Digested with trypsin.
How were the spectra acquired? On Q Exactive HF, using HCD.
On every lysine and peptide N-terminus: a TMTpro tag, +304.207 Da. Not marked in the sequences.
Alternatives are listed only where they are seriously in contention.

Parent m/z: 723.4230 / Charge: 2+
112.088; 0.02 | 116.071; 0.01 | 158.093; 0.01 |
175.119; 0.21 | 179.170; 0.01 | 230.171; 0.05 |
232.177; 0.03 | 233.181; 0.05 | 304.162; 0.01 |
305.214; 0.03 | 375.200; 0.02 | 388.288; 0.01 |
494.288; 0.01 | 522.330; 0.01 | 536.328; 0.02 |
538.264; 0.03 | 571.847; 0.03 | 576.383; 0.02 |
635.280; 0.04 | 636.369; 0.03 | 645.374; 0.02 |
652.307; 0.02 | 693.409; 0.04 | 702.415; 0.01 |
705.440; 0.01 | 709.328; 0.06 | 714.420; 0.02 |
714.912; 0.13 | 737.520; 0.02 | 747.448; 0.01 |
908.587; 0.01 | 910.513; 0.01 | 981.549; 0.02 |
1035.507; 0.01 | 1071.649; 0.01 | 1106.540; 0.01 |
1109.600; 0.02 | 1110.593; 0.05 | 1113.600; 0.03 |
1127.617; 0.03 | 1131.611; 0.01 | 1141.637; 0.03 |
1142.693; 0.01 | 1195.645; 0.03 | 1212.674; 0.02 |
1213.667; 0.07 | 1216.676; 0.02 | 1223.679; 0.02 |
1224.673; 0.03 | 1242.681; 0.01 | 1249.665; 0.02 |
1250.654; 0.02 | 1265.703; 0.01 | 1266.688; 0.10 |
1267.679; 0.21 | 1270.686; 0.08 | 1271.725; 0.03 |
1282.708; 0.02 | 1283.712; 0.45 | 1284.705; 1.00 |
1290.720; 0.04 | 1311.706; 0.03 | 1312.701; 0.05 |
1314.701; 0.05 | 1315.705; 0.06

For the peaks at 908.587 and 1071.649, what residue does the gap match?
The two peaks differ by 163.062; this matches tyrosine (Y), residue mass 163.063.

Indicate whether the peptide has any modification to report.
The answer is no.

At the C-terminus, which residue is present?
R = arginine.

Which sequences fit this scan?
KGNYAER [99%]

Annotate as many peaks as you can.
* 112.088 = imm. R-NH3
* 158.093 = y1-NH3
* 175.119 = y1
* 304.162 = y2
* 305.214 = tag ion
* 375.200 = y3
* 536.328 = b4^2
* 538.264 = y4
* 571.847 = b5^2
* 635.280 = y5-NH3
* 636.369 = b6^2
* 652.307 = y5
* 709.328 = y6
* 714.420 = precursor-H2O^2
* 714.912 = precursor-NH3^2
* 737.520 = b1
* 908.587 = b3
* 1071.649 = b4
* 1142.693 = b5
* 1271.725 = b6